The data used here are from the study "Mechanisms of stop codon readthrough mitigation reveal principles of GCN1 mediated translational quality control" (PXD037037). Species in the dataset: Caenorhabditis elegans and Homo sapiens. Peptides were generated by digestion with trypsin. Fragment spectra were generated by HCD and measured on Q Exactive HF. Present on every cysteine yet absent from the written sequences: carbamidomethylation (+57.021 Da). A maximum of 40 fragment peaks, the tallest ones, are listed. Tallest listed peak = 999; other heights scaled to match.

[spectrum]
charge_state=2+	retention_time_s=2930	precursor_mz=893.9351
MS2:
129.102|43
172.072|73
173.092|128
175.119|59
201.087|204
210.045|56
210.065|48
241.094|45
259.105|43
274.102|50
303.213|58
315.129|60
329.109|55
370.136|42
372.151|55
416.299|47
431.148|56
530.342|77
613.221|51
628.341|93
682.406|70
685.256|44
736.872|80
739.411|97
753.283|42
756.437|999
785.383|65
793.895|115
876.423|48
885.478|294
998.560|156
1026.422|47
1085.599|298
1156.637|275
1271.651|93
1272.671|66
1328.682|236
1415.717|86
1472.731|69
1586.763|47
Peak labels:
y1-18 129.102
int. NG 172.072
a2 173.092
b2 201.087
int. NGS-18 241.094
int. NGS 259.105
int. DAS 274.102
y2 303.213
b3 315.129
b4 372.151
y3 416.299
y4 530.342
b7-18 613.221
y14^2 736.872
y6-17 739.411
y6 756.437
y15-17^2 785.383
y15^2 793.895
y7 885.478
y8 998.560
y9 1085.599
y10 1156.637
y11 1271.651
y12 1328.682
y13 1415.717
y14 1472.731
y15 1586.763
Peptide: AENGSGDASLEPENLRK
ID confidence: high, 99%
Next best: none
Explained intensity: 84% | Bond coverage: 13 of 16 | From protein: Heterogeneous nuclear ribonucleoprotein A1 (hrpa-1, Q22037) | Position in protein: 8-24 | Protein's organism: Caenorhabditis elegans | Measured neutral mass: 1785.856 Da